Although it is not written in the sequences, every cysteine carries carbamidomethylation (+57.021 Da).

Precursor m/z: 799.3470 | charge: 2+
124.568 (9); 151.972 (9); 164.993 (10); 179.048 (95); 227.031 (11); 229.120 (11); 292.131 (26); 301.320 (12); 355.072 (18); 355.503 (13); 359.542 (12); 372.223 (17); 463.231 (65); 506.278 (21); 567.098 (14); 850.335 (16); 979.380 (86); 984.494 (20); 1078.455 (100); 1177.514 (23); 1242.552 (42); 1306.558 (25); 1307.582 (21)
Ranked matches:
  RTEM[Oxidation]NSDEVVELC, almost certain
Modified residues: oxidation on M4 | Chemical formula: C62H104N18O27S2 | Calculated monoisotopic mass: 1596.6760 Da | Bonds covered: 6 of 12 | Species: Trichoplusia ni | Order not fixed by the main ion series: R1-D7
Annotated peaks:
124.568 (9) <?>; 151.972 (9) <?>; 164.993 (10) <?>; 179.048 (95) <y1>; 227.031 (11) <?>; 229.120 (11) <int. EV>; 292.131 (26) <y2>; 301.320 (12) <?>; 355.072 (18) <?>; 355.503 (13) <?>; 359.542 (12) <?>; 372.223 (17) <?>; 463.231 (65) <?>; 506.278 (21) <?>; 567.098 (14) <?>; 850.335 (16) <b7>; 979.380 (86) <b8>; 984.494 (20) <?>; 1078.455 (100) <b9>; 1177.514 (23) <b10>; 1242.552 (42) <b11-CH4SO>; 1306.558 (25) <b11>; 1307.582 (21) <?>

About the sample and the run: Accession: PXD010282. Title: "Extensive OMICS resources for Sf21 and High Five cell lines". Species listed for the study: Spodoptera frugiperda and Trichoplusia ni. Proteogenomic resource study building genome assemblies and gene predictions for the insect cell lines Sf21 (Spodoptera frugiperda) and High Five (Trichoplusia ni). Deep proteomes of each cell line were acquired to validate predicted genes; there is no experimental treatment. Recorded for this sample: strain: High Five; material: cells; extract: tryptic peptides, high pH reversed-phase prefractionated; method: MaxQuant Andromeda peak list, HCD FTMS. Proteolysis was carried out with trypsin. The peak lists were processed by MaxQuant, which moves fragments of known charge to their 1+ m/z.